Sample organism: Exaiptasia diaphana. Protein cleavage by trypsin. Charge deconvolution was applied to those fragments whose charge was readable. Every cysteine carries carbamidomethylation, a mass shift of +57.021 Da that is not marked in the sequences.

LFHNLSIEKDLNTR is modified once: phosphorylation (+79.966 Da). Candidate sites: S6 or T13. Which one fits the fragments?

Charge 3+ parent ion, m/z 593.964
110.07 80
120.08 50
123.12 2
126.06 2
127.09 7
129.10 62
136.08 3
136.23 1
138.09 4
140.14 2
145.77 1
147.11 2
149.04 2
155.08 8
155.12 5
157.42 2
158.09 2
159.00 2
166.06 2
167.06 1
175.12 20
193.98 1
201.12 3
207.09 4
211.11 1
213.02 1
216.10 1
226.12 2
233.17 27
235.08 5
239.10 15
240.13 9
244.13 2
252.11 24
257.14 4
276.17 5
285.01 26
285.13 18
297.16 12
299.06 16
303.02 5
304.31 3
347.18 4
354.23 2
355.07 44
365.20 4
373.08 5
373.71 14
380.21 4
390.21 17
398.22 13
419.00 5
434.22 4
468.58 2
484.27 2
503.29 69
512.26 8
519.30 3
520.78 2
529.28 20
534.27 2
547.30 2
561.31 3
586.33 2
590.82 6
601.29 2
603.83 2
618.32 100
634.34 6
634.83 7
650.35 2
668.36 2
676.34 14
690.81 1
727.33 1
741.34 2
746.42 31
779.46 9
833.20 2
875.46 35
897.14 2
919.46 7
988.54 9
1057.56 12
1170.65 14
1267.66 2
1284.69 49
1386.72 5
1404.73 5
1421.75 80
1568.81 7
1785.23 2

The residue carrying it is S6: LFHNLS(+79.97)IEKDLNTR. The ion evidence from y4 at 503.29, y5 at 618.32 and y7 at 875.46 matches a modified S6 and not a modification on T13.

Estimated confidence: confident
Fragment annotation: 175.12 [y1] | 276.17 [y2] | 390.21 [y3] | 503.29 [y4] | 618.32 [y5] | 746.42 [y6] | 373.71 [y6^2+] | 875.46 [y7] | 988.54 [y8] | 398.22 [b3] | 512.26 [b4] | 158.09 [y1-17] | 601.29 [y5-17] | 365.20 [y6-17^2+] | 1057.56 [y9-98] | 529.28 [y9-98^2+] | 1170.65 [y10-98] | 1284.69 [y11-98] | 1421.75 [y12-98] | 1568.81 [y13-98] | 380.21 [b3-18] | 233.17 [a2] | 484.27 [a4] | 561.31 [prec-98^3+] | 216.10 [NT internal] | 244.13 [KD internal] | 252.11 [HN internal] | 257.14 [FH-28 internal] | 285.13 [FH internal] | 110.07 [H immonium] | 120.08 [F immonium]